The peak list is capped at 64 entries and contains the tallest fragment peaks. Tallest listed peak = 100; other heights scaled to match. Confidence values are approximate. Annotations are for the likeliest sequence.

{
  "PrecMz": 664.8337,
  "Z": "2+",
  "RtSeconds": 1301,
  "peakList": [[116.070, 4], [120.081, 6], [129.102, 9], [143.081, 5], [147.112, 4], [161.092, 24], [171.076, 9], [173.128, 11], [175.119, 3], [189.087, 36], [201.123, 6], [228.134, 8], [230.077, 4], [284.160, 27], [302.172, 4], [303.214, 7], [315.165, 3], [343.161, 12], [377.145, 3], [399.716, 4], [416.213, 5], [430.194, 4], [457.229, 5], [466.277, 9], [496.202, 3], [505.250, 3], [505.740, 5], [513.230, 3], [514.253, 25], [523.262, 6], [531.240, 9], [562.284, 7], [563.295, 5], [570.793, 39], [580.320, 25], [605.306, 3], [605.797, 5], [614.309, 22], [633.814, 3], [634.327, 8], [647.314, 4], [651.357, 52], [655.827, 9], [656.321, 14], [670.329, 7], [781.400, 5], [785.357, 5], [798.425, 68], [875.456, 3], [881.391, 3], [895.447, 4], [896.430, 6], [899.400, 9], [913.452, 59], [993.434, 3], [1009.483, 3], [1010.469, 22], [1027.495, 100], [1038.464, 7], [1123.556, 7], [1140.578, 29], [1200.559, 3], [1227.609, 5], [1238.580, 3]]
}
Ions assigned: {"147.112": "y1", "303.214": "y2", "466.277": "y3", "580.320": "y4", "651.357": "y5", "798.425": "y6", "399.716": "y6(2+)", "913.452": "y7", "457.229": "y7(2+)", "1027.495": "y8", "514.253": "y8(2+)", "1140.578": "y9", "570.793": "y9(2+)", "1227.609": "y10", "614.309": "y10(2+)", "189.087": "b2", "302.172": "b3", "416.213": "b4", "531.240": "b5", "129.102": "y1-18", "563.295": "y4-17", "634.327": "y5-17", "781.400": "y6-17", "895.447": "y7-18", "896.430": "y7-17", "1009.483": "y8-18", "1010.469": "y8-17", "505.250": "y8-18(2+)", "505.740": "y8-17(2+)", "1123.556": "y9-17", "562.284": "y9-17(2+)", "605.306": "y10-18(2+)", "605.797": "y10-17(2+)", "171.076": "b2-18", "284.160": "b3-18", "513.230": "b5-18", "161.092": "a2", "655.827": "precursor-18(2+)", "656.321": "precursor-17(2+)", "173.128": "internal SL-28", "201.123": "internal SL", "228.134": "internal LN", "230.077": "internal ND", "315.165": "internal SLN", "343.161": "internal LND", "377.145": "internal NDF", "430.194": "internal SLND", "120.081": "imm. F"}
Shortlist:
#1 TSLNDFANYRK 0.99
Intensity explained: 91% | Bonds covered: 10 of 10 | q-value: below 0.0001 | Species: Akkermansia muciniphila | Residues the ladder does not order: none

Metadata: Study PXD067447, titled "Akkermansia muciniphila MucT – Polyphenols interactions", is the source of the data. The material is from Akkermansia muciniphila ATCC BAA-835. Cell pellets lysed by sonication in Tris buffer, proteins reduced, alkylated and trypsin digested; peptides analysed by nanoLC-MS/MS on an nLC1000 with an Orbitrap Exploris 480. Peptides were generated by digestion with trypsin. Instrument and fragmentation method: Orbitrap Exploris 480, HCD.